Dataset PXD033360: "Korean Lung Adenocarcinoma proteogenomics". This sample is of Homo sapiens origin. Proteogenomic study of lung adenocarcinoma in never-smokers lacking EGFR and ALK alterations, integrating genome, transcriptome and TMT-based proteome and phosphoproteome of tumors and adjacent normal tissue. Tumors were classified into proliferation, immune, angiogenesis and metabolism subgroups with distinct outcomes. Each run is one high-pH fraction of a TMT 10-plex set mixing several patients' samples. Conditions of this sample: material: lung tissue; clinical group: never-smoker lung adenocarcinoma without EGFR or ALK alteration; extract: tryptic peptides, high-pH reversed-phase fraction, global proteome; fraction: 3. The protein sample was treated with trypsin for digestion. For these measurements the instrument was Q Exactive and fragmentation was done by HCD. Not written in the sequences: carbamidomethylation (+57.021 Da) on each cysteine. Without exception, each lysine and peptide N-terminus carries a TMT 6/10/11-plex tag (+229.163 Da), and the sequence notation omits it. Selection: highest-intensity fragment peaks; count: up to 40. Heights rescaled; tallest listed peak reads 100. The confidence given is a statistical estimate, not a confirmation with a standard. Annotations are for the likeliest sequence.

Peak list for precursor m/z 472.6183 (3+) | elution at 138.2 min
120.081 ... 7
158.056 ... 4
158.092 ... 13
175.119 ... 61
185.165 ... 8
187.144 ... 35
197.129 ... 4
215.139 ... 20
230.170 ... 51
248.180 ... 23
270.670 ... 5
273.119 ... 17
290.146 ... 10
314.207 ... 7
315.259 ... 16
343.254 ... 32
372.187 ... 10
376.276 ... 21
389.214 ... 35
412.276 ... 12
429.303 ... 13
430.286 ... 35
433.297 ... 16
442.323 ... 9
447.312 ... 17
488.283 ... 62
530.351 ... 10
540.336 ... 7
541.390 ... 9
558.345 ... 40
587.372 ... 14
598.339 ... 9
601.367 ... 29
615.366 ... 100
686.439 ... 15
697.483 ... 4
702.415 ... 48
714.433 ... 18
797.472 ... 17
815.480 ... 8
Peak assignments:
- y1-NH3, 158.092
- y1, 175.119
- internal TL-CO, 187.144
- internal TL-H2O, 197.129
- internal TL, 215.139
- cleaved tag, 230.170
- y2-NH3, 273.119
- y2, 290.146
- internal VTL, 314.207
- a1, 315.259
- b1, 343.254
- y3-NH3, 372.187
- y3, 389.214
- b2-H2O, 412.276
- b2, 430.286
- y4, 488.283
- a3, 530.351
- b3-H2O, 540.336
- b3, 558.345
- a4, 587.372
- b4-NH3, 598.339
- y5, 601.367
- b4, 615.366
- a5, 686.439
- y6, 702.415
- b5, 714.433
- b6-H2O, 797.472
- b6, 815.480
Peptide matches:
1) LSQGVTLVVDR, probability 99%
Modifications: only the fixed ones
Calculated monoisotopic mass: 1414.8347 Da
Cleavages seen: 10 of 10
Protein: Thymidylate kinase (DTYMK, P23919)
Protein positions: 87-97
Precursor neutral mass: 1414.833 Da